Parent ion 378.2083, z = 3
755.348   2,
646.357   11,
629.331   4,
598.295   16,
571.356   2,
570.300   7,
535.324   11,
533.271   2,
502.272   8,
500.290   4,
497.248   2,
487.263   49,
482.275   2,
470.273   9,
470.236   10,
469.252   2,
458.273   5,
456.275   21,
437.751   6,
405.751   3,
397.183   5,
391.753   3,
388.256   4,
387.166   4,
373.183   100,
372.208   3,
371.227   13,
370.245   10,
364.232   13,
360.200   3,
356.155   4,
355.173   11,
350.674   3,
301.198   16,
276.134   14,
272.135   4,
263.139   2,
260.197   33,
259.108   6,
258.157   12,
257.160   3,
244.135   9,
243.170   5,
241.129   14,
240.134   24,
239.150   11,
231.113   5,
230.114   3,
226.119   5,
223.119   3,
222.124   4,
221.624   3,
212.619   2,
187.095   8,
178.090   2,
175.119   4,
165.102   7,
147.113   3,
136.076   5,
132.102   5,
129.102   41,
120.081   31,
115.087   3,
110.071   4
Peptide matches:
- TRDPQFQKL | 99%
Modified residues: none; Molecular formula: C50H81N15O15; Precursor mass error: -0.5 ppm; Matched intensity: 53%; Backbone bonds with an ion: 7 of 8; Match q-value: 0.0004; Protein match: Glucose-6-phosphate isomerase (GPI, P06744); Protein positions: 5-13; Protein's organism: Homo sapiens; Observed mass: 1131.603 Da
Fragment assignments: 373.183 -> b3, 260.197 -> y2, 120.081 -> imm F, 598.295 -> b5, 241.129 -> b2-NH3, 276.134 -> int. QF, 371.227 -> y3-NH3, 258.157 -> b2, 646.357 -> y5-NH3, 355.173 -> b3-H2O, 535.324 -> y4, 470.236 -> b4, 370.245 -> y3-H2O, 187.095 -> b3++, 570.300 -> a5, 243.170 -> y2-NH3, 132.102 -> y1, 226.119 -> int. PQ, 388.256 -> y3, 272.135 -> int. RD, 356.155 -> b3-NH3, 257.160 -> int. QK, 372.208 -> prec-H2O+++, 497.248 -> int. RDPQ, 178.090 -> b3-H2O++

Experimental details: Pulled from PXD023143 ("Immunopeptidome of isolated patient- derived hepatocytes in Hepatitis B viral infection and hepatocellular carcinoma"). The biological source of the sample is Homo sapiens. The sample: extract: HLA-I bound peptides (immunoprecipitation). Digestion protocol: none (no protease). MS instrument: Orbitrap Fusion Lumos | fragmentation: HCD.